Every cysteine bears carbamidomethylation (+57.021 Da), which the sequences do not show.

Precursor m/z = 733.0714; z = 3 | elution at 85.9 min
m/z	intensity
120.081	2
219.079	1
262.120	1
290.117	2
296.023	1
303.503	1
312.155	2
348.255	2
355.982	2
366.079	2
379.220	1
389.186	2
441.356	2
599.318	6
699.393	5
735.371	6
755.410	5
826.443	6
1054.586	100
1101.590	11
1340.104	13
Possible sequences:
* M[Oxidation]AAVPLVGAAFVPPVSVETVAR (prob. 90%)
Theoretical neutral mass: 2196.1977 Da; Intensity explained: 72%; Bond coverage: 7 of 21; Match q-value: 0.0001; From protein: NAD-dependent epimerase/dehydratase domain-containing protein (CHLRE_03g199150v5, A0A2K3DZJ9); Position in protein: 241-262; Protein's organism: Chlamydomonas reinhardtii; Precursor neutral mass: 2196.192 Da; Residues whose order the peaks leave open: M1-A2, P5-L6, V7-G8, A10-V12, P13-R22
Fragment assignments:
1054.59: y10
219.08: b2
290.12: b3
389.19: b4
599.32: b6
755.41: b8
826.44: b9
262.12: a3
120.08: imm F

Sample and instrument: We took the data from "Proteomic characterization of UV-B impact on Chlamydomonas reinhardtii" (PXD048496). Origin (species): Chlamydomonas reinhardtii. The sample: material: cells, membrane-enriched pellet; treatment: control (UV-B blocked); time: 16 h; medium: High Salt Medium. The peptides come from proteins digested with trypsin. Source instrument: Q Exactive HF.